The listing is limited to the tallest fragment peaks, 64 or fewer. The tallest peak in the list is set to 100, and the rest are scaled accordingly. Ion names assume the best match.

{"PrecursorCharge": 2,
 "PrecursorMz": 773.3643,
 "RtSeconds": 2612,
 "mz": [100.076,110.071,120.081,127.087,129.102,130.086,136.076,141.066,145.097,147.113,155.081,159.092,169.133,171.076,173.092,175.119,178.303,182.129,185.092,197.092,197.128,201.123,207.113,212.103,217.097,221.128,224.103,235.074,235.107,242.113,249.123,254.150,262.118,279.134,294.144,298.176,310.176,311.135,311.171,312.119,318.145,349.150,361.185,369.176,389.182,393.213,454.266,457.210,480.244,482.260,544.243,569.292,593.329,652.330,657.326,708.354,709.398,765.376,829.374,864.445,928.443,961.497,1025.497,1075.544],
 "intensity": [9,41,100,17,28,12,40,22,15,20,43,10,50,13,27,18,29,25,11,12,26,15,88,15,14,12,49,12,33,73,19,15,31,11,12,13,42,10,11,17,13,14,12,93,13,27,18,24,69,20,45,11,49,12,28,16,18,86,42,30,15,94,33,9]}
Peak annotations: y1 (147.11), y2 (310.18), y3 (457.21), y4 (544.24), y5 (657.33), y7 (829.37), y8 (928.44), y9 (1025.50), b2 (173.09), y1-H2O (129.10), y1-NH3 (130.09), y3-CH4SO (393.21), y4-CH4SO (480.24), y5-CH4SO (593.33), y6-CH4SO (708.35), y7-CH4SO (765.38), y8-CH4SO (864.45), y9-CH4SO (961.50), y10-CH4SO (1075.54), b2-H2O (155.08), b3-H2O (242.11), b4-H2O (389.18), a2 (145.10), internal-PVG (254.15), internal-NPV (311.17), internal-SFN (349.15), internal-PVGD (369.18), internal-PVGDI (482.26), internal-PVGDIS (569.29), imm F (120.08), imm Y (136.08)
Leading candidate: ATSFNPVGDISM(ox)YK, 0.99
Mods: oxidation on M12
Elemental formula: C68H104N16O23S
Monoisotopic mass: 1544.7181 Da
Mass error: -2.6 ppm
Share of listed intensity explained: 62%
Bonds covered: 9 of 13
Order not fixed by the main ion series: A1-T2, S3-N5, G8-D9

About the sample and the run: This sample is of Scylla paramamosain origin. Proteins were cut into peptides with trypsin. The instrument was Orbitrap Fusion Lumos, and the fragmentation method was HCD.